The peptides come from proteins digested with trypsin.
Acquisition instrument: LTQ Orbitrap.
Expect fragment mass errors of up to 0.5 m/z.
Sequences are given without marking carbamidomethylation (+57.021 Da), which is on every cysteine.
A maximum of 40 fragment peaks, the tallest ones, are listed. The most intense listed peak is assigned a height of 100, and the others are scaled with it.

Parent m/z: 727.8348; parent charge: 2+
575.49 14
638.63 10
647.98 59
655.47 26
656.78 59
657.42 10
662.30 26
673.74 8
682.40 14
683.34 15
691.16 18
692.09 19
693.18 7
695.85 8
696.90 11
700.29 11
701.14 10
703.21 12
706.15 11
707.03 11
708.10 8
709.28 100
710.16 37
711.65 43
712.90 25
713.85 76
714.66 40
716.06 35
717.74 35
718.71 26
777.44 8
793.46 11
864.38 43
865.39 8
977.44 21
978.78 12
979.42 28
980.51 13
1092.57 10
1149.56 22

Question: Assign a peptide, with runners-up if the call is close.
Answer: AAYGDISDEEEKK (confidence 0.99)

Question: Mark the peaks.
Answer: y11²⁺ = 656.78, y7 = 864.38, y5 = 662.30, y10 = 1149.56, y8 = 977.44, y10²⁺ = 575.49, b8 = 793.46, y9 = 1092.57, y6 = 777.44, y7 isotope = 865.39